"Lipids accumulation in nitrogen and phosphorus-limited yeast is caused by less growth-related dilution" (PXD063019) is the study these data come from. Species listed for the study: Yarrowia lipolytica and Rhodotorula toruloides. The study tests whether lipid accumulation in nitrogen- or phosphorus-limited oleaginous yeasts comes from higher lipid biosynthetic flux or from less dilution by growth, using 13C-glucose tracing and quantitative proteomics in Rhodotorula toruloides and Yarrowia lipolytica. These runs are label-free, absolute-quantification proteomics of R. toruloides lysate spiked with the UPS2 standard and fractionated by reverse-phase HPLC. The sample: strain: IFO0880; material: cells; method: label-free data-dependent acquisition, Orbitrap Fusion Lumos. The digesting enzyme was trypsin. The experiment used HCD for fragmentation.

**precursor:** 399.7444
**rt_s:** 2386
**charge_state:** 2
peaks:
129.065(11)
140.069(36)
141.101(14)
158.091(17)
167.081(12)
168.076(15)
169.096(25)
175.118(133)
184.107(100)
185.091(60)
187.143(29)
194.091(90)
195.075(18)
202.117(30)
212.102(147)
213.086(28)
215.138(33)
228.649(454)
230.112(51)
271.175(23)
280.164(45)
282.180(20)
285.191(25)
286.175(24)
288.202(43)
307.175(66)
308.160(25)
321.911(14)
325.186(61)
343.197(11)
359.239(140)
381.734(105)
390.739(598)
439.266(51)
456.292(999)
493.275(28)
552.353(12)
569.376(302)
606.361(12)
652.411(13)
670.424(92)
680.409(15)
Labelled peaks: y1 +R at 175.12; y2 +L at 288.20; y3 +A at 359.24; y4 +P at 456.29; y4++ at 228.65; y5 +L at 569.38; y5++ at 285.19; y6 +T at 670.42; b2 +QT at 230.11; b3 +L at 343.20; y1-NH3 at 158.09; y2-NH3 at 271.18; y4-NH3 at 439.27; y5-NH3 at 552.35; y6-H2O at 652.41; b2-H2O at 212.10; b2-NH3 at 213.09; b3-H2O at 325.19; b5-H2O at 493.28; b6-H2O at 606.36; a2 at 202.12; precursor-H2O++ at 390.74; int(PA-CO) at 141.10; int(PA) at 169.10; int(TL-CO) at 187.14; int(TL) at 215.14; int(LPA) at 282.18
Shortlist:
1) QTLPALR - confident, 99%
Formula: C35H63N11O10 | Calculated mass: 797.4759 Da | Intensity explained: 84% | Bonds covered: 6 of 6 | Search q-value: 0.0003 | Precursor neutral mass: 797.474 Da | Residues the ladder does not order: none